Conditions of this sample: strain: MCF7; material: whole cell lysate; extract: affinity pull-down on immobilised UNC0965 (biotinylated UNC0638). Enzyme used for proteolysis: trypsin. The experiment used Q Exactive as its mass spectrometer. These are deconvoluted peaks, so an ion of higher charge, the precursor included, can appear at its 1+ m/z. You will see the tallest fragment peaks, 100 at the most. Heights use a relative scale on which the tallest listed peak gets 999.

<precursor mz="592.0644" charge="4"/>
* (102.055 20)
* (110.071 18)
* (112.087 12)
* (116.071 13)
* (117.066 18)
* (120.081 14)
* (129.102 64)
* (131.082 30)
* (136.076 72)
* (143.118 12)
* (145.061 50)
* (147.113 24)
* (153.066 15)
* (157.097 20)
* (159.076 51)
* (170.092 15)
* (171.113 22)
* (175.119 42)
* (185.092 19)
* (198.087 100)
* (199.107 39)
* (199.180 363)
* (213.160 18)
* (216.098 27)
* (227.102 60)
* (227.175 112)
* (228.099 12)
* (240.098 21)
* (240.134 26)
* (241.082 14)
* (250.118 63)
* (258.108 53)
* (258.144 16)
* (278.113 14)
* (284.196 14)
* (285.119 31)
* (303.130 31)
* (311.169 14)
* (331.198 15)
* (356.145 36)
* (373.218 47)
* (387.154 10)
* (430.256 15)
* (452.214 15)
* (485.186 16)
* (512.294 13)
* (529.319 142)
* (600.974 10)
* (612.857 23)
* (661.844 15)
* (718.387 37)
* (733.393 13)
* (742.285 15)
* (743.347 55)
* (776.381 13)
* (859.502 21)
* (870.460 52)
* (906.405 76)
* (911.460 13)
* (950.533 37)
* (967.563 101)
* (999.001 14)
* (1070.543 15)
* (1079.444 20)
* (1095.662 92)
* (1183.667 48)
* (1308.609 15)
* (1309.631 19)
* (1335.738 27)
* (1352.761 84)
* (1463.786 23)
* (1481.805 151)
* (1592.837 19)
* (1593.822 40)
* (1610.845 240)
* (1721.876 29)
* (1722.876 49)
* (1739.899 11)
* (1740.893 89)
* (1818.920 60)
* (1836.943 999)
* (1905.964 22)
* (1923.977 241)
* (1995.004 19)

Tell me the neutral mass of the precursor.
2364.228 Da, from (m/z − 1.00728) × 4.

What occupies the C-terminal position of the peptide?
Arginine, written R.

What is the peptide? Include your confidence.
ILGSASPEEEQEKPILDRPTR
Probability correct: 99%

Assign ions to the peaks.
Imm-E (102.055), Imm-R-NH3 (112.087), int(GS-CO) (117.066), int(SA-CO) (131.082), int(LG-CO) (143.118), int(GS) (145.061), int(SP-CO) (157.097), int(SA) (159.076), int(LG) (171.113), y1 (175.119), int(SP) (185.092), int(GSA-H2O) (198.087), int(PT) (199.107), a2 (199.180), int(GSA) (216.098), int(PE) (227.102), b2 (227.175), int(EQ-H2O) (240.098), int(EK-H2O) (240.134), int(EQ) (258.108), int(EK) (258.144), b3 (284.196), int(GSAS) (303.130), int(PEE) (356.145), y3 (373.218), int(PEEE) (485.186), y4-NH3 (512.294), y4 (529.319), y10^2 (612.857), int(PEEEQE) (742.285), y8-NH3 (950.533), y8 (967.563), y9 (1095.662), y11-NH3 (1335.738), y11 (1352.761), y12-H2O (1463.786), y12 (1481.805), y13-H2O (1592.837), y13-NH3 (1593.822), y13 (1610.845), y14-NH3 (1722.876), y14 (1739.899), b17-H2O (1818.920), y16-H2O (1905.964), y16 (1923.977), y17 (1995.004)